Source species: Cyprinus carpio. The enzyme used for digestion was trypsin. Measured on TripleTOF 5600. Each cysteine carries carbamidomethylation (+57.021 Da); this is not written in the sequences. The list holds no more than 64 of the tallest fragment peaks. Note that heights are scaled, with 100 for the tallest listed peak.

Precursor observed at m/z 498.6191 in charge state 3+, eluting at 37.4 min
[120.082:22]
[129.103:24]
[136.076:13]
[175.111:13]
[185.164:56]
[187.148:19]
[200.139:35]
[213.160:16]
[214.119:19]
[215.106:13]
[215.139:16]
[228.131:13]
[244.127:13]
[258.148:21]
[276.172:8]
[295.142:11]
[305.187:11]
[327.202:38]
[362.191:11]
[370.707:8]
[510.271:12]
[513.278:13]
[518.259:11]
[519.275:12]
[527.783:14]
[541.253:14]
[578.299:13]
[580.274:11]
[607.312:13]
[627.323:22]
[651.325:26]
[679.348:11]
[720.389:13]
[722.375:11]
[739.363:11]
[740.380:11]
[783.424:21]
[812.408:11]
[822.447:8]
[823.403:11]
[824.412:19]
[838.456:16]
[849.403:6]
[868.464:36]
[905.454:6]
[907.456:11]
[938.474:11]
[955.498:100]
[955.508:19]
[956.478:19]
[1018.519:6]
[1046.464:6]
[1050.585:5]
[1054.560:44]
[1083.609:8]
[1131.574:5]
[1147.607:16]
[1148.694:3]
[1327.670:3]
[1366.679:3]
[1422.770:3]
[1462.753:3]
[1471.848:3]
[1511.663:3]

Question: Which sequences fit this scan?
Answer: IVNIVSGALNHAASK
Confidence in the match: secure

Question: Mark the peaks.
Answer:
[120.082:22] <n/a>
[129.103:24] <y1-H2O>
[136.076:13] <n/a>
[175.111:13] <n/a>
[185.164:56] <a2>
[187.148:19] <n/a>
[200.139:35] <n/a>
[213.160:16] <b2>
[214.119:19] <n/a>
[215.106:13] <n/a>
[215.139:16] <n/a>
[228.131:13] <n/a>
[244.127:13] <n/a>
[258.148:21] <n/a>
[276.172:8] <n/a>
[295.142:11] <n/a>
[305.187:11] <y3>
[327.202:38] <b3>
[362.191:11] <y7-NH3(2+)>
[370.707:8] <y7(2+)>
[510.271:12] <n/a>
[513.278:13] <y5>
[518.259:11] <n/a>
[519.275:12] <y11-NH3(2+)>
[527.783:14] <y11(2+)>
[541.253:14] <n/a>
[578.299:13] <n/a>
[580.274:11] <n/a>
[607.312:13] <n/a>
[627.323:22] <y6>
[651.325:26] <n/a>
[679.348:11] <n/a>
[720.389:13] <n/a>
[722.375:11] <n/a>
[739.363:11] <n/a>
[740.380:11] <n/a>
[783.424:21] <n/a>
[812.408:11] <n/a>
[822.447:8] <n/a>
[823.403:11] <n/a>
[824.412:19] <n/a>
[838.456:16] <n/a>
[849.403:6] <n/a>
[868.464:36] <y9>
[905.454:6] <n/a>
[907.456:11] <n/a>
[938.474:11] <y10-NH3>
[955.498:100] <y10>
[955.508:19] <n/a>
[956.478:19] <n/a>
[1018.519:6] <n/a>
[1046.464:6] <n/a>
[1050.585:5] <n/a>
[1054.560:44] <y11>
[1083.609:8] <n/a>
[1131.574:5] <n/a>
[1147.607:16] <n/a>
[1148.694:3] <n/a>
[1327.670:3] <n/a>
[1366.679:3] <n/a>
[1422.770:3] <n/a>
[1462.753:3] <n/a>
[1471.848:3] <n/a>
[1511.663:3] <n/a>